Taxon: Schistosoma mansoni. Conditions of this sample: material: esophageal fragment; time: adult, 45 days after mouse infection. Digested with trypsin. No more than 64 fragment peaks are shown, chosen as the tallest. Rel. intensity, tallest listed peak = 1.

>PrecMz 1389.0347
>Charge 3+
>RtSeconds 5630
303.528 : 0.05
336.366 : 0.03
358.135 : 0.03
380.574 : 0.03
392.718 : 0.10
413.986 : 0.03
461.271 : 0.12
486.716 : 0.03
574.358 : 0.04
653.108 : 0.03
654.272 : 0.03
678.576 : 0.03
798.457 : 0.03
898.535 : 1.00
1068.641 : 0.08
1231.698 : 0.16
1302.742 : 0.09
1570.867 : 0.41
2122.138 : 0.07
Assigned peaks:
m/z 358.135: int(QND)
m/z 461.271: y5
m/z 574.358: y6
m/z 898.535: y10
m/z 1068.641: y12
m/z 1231.698: y13
m/z 1302.742: y14
Best match: DSETGGVTC[Carbamidomethyl]RPIISC[Carbamidomethyl]IVSLFAEQNDLAYAVPGGLIGVGTK
Certainty: tentative